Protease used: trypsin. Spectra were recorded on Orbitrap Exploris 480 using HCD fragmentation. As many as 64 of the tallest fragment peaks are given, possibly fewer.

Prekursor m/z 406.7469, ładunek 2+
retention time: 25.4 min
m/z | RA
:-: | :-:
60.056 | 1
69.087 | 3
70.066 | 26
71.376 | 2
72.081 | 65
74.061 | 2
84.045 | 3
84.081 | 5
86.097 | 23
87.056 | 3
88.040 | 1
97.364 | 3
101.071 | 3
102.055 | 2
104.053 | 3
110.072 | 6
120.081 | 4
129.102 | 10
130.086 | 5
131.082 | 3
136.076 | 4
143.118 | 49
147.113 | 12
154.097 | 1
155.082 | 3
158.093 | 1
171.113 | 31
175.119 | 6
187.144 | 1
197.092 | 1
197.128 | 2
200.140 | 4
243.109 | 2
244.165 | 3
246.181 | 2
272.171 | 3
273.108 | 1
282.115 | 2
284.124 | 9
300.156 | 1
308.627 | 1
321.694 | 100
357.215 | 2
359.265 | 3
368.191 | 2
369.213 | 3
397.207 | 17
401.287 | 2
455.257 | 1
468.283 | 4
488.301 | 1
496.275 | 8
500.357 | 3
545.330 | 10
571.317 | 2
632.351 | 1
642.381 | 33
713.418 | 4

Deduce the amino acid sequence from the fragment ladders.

In neutral form, the 2+ precursor at m/z 406.7469 has a mass of 811.479 Da.

y series, C-terminal end first, starting from the mass of water plus a proton (19.018):
y1 147.113: +128.095 = K
y2 246.181: +99.068 = V
y3 359.265: +113.084 = L/I
y? 545.330: +186.065 = perhaps W, or A + D, or E + G (order unknown)
y? 642.381: +97.051 = P
y? 713.418: +71.037 = A
From the last y ion to the whole peptide (MH+): 99.07 = V

Putting the steps together: VAP<gap 186.065>LVK. This is not a full sequence. Any L could be I.

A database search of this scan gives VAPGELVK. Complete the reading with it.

186.065 Da is GE, whose residues add up to 186.064.
Its calculated mass is 811.480 Da, and the precursor gives 811.479.

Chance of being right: 99%
Fragment assignments:
* 321.694 = y6^2
* 72.081 = imm. V
* 143.118 = a2
* 642.381 = y6
* 171.113 = b2
* 70.066 = imm. P
* 86.097 = imm. L/I
* 397.207 = internal-PGEL
* 147.113 = y1
* 545.330 = y5
* 129.102 = y1-18
* 284.124 = internal-PGE
* 496.275 = internal-PGELV
* 130.086 = y1-17
* 84.081 = imm. K-17
* 713.418 = y7
* 84.045 = imm. E-18
* 359.265 = y3
* 155.082 = internal-PG
* 246.181 = y2
* 102.055 = imm. E
* 357.215 = y7^2
* 300.156 = internal-GEL